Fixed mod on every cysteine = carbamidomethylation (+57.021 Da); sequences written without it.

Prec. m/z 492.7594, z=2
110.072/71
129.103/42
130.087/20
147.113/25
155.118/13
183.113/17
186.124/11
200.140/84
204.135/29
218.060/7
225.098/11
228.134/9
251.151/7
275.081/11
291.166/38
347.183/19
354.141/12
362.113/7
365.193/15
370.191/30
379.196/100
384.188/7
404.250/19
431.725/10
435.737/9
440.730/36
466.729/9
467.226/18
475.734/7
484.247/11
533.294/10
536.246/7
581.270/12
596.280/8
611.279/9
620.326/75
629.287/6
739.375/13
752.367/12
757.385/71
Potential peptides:
#1 NLHSEISGK - very high, 99%
Mass error: +0.6 ppm | Intensity explained: 82% | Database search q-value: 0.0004 | Protein: Desmoplakin (DSP, P15924) | Residues: 932-940 | Taxon: Homo sapiens
Assignments: 147.113 = y1; 204.135 = y2; 291.166 = y3; 404.250 = y4; 533.294 = y5; 620.326 = y6; 757.385 = y7; 379.196 = y7^2; 435.737 = y8^2; 228.134 = b2; 365.193 = b3; 581.270 = b5; 129.103 = y1-H2O; 130.087 = y1-NH3; 186.124 = y2-H2O; 739.375 = y7-H2O; 370.191 = y7-H2O^2; 347.183 = b3-H2O; 200.140 = a2; 484.247 = p-NH3^2; 225.098 = int. HS; 251.151 = int. LH; 354.141 = int. HSE; 467.226 = int. LHSE; 110.072 = immonium H

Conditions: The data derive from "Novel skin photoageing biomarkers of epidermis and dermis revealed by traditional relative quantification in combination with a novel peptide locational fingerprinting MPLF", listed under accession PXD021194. Origin (species): Homo sapiens. Sample conditions: material: skin epidermis. Enzyme used for proteolysis: trypsin. Measured on Q Exactive (HCD).